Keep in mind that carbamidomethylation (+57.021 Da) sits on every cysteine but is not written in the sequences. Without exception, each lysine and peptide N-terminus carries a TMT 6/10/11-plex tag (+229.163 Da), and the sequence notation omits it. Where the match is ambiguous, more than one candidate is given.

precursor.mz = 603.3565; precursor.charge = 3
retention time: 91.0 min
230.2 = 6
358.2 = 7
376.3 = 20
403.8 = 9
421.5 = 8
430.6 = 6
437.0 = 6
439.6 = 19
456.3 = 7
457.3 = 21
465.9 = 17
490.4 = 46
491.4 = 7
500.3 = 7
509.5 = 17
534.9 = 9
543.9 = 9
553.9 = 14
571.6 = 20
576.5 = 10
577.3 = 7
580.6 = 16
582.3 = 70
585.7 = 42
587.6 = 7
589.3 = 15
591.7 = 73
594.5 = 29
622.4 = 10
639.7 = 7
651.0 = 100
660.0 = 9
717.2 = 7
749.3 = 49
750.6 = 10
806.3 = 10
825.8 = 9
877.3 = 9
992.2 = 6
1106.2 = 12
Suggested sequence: AISTGSLASSTLNK (about even)
Neutral mass: 1807.048 Da
Peak identities:
651.0 b(12)-H2O 2+
490.4 y(2)
594.5 b(11)-H2O 2+
376.3 y(1)
465.9 b(8) 2+
509.5 b(9) 2+
660.0 b(12) 2+
543.9 b(10)-H2O 2+
421.5 b(7)-H2O 2+
358.2 y(1)-H2O
500.3 b(9)-H2O 2+
717.2 b(13) 2+
491.4 y(2) isotope
430.6 b(7) 2+

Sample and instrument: Source species: Homo sapiens. Recorded for this sample: run type: fraction series; material: hiPSC-derived pancreatic endocrine cells and adult pancreatic islets (mixed in TMT pool); extract: basic pH reversed-phase peptide fraction. The sample was digested using trypsin. The mass spectrometer used was Orbitrap Fusion, with CID as the fragmentation method. Expect fragment mass errors of up to 0.5 m/z.